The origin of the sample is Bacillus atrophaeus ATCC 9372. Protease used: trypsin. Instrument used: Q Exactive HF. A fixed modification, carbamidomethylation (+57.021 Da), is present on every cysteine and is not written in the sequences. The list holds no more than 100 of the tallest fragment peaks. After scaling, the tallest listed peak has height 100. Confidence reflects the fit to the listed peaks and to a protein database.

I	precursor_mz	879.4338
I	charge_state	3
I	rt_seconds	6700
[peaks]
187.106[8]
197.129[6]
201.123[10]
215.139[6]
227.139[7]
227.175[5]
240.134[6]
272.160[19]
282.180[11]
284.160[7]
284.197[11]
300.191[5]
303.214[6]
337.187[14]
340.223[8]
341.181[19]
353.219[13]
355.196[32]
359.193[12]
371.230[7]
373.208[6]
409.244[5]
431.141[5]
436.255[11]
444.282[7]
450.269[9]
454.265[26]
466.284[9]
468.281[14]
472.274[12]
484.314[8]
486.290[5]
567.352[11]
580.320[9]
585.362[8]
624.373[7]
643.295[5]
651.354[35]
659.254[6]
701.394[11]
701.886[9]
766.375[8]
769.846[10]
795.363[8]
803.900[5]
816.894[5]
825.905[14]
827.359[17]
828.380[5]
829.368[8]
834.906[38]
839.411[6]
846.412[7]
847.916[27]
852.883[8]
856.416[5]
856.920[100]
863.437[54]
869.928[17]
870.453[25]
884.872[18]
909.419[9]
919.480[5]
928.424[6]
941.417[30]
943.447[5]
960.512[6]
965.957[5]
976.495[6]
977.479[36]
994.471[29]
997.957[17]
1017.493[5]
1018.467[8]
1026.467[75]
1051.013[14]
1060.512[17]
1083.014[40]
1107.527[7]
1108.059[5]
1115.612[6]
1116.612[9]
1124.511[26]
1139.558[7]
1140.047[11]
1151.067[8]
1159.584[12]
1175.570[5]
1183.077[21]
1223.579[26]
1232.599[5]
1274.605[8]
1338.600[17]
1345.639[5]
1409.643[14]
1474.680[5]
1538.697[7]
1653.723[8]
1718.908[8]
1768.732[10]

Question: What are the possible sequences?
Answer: {"TAVSLLGLLDDEADVM[Oxidation]NPDANYRK": 0.99}

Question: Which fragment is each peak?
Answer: y18 2+ = 1026.47 | y7 = 863.44 | y19 2+ = 1083.01 | y8 = 977.48 | y5 = 651.35 | y16 2+ = 941.42 | y18-CH4SO 2+ = 994.47 | b5-H2O = 454.27 | y9 = 1124.51 | y10 = 1223.58 | y21 2+ = 1183.08 | b4-H2O = 341.18 | b3 = 272.16 | y15 2+ = 884.87 | y11 = 1338.60 | y17 2+ = 997.96 | y9-CH4SO = 1060.51 | y14 2+ = 827.36 | y19-CH4SO 2+ = 1051.01 | y12 = 1409.64 | y10-CH4SO = 1159.58 | b5 = 472.27 | b4 = 359.19 | VSL-H2O internal = 282.18 | LLG internal = 284.20 | b6-H2O = 567.35 | y15 = 1768.73 | SL internal = 201.12 | y13 2+ = 769.85 | y4 = 580.32 | y16-CH4SO 2+ = 909.42 | VS internal = 187.11 | y11-CH4SO = 1274.61 | y6 = 766.38 | y14 = 1653.72 | b6 = 585.36 | y21-CH4SO 2+ = 1151.07 | y14-CH4SO 2+ = 795.36 | y7-NH3 = 846.41 | a5 = 444.28 | y20 2+ = 1139.56 | AVSL internal = 371.23 | b7-H2O = 624.37 | y13 = 1538.70 | y2 = 303.21 | DDEA internal = 431.14 | y22 2+ = 1232.60 | y12-CH4SO = 1345.64 | y17-CH4SO 2+ = 965.96 | LL internal = 227.18 | VSL internal = 300.19 | y13-CH4SO = 1474.68

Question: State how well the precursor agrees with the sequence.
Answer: That is an error of -0.1 ppm, since the calculated m/z is 879.4339.

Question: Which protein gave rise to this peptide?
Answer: Citrate synthase (BATR1942_12355, A0ABM5LZZ4), residues 96 to 119.

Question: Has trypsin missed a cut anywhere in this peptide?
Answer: The number of missed sites is 1: after R23.

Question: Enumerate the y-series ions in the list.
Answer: y2, y4, y5, y6, y7, y8, y9, y10, y11, y12, y13, y14, y15, y16, y17, y18, y19, y20, y21 and y22.